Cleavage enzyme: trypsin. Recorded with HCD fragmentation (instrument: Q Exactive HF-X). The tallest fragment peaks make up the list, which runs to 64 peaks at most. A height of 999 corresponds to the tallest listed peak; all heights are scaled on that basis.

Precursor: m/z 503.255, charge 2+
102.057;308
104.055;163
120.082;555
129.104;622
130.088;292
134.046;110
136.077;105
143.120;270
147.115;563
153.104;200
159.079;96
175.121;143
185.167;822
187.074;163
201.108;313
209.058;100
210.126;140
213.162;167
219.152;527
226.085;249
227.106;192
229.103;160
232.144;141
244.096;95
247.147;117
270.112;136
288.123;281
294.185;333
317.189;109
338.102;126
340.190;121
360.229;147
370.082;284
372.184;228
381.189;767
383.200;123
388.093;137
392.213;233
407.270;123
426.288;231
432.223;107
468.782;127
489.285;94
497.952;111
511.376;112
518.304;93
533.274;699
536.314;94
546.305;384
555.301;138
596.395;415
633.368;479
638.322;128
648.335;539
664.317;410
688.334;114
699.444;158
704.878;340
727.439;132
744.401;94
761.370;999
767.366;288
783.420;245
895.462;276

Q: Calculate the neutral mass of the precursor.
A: The calculation (m/z − 1.00728) × 2 returns 1004.495 Da.

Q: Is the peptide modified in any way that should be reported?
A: No, none.

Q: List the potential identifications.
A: ENEPEIFK [almost certain, 99%]

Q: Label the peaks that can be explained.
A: {"y1+": 147.115, "y2+": 294.185, "y3+": 407.270, "y4+": 536.314, "y5+": 633.368, "y5++": 317.189, "b2+": 244.096, "y1-H2O+": 129.104, "y1-NH3+": 130.088, "y4-H2O+": 518.304, "y6-H2O+": 744.401, "b2-H2O+": 226.085, "a1+": 102.057, "internal PEI": 340.190, "immonium F": 120.082}

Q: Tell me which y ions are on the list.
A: y1, y2, y3, y4 and y5.